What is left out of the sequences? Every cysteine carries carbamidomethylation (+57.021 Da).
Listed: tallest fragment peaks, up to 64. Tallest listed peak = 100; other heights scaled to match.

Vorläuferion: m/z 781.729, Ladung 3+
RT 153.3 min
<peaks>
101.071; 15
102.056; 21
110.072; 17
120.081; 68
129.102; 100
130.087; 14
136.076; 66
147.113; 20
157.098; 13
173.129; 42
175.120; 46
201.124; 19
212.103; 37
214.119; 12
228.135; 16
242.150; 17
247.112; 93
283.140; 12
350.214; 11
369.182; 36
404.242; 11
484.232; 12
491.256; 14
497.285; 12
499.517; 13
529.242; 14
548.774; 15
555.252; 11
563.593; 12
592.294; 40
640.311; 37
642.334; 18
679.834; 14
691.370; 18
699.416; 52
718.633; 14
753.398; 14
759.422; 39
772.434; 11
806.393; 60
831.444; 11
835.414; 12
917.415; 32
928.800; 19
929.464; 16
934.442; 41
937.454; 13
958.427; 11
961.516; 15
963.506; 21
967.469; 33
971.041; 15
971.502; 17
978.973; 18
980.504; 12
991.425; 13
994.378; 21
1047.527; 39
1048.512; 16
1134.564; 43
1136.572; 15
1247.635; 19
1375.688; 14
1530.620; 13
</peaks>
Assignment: GNKEPNPMVQLSIQDVTQESK isolated at M+1, good, 90%
Formula: C98H164N28O36S
Monoisotopic mass: 2341.1584 Da
Bond coverage: 12 of 20
Residues whose order the peaks leave open: G1-N6, M8-V9, Q18-S20
Peak identities:
101.071 → immonium Q
102.056 → immonium E
129.102 → y1-18
130.087 → y1-17
147.113 → y1
283.140 → b3-17
369.182 → b7^2
484.232 → b9^2
491.256 → y4
592.294 → y5
640.311 → b6
679.834 → y12-17^2
691.370 → y6
806.393 → y7
917.415 → y8-17
934.442 → y8
967.469 → b9
1047.527 → y9
1134.564 → y10
1247.635 → y11
1375.688 → y12

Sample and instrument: Source organism: Homo sapiens. Experimental condition: material: cell line; strain: OVCA433. Proteolysis was carried out with trypsin. Fragmentation technique: HCD.